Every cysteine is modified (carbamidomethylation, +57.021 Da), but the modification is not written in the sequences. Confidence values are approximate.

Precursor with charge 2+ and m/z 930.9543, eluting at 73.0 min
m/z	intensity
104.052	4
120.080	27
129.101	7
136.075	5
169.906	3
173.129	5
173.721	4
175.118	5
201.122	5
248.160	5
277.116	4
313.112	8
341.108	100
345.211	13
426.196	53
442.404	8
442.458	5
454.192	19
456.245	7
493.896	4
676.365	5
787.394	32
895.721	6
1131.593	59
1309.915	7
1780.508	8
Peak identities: 248.160 y2, 345.211 y3, 1131.593 y10, 341.108 b3, 454.192 b4, 129.101 y1-H2O, 456.245 y4-NH3, 313.112 a3, 426.196 a4, 277.116 int. FE, 120.080 immonium F, 136.075 immonium Y
Leading candidate: [-17.0265]-QDNLFEPPYSTLQPTK
Reliability: 0.90
Modifications: cyclisation to pyroglutamate on the N-terminus; Precursor mass error: -0.1 ppm; Matched intensity: 75%; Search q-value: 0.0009; Measured neutral mass: 1859.894 Da; Residues whose order the peaks leave open: Q1-N3, F5-E6, P7-Q13, T15-K16

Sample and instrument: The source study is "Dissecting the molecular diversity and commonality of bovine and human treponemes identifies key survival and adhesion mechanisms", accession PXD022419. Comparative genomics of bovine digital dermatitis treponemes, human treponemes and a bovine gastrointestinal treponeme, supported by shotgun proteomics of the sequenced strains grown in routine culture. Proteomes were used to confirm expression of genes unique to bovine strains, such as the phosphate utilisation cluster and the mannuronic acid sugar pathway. The protein sample was treated with trypsin for digestion. Acquisition instrument: Q Exactive.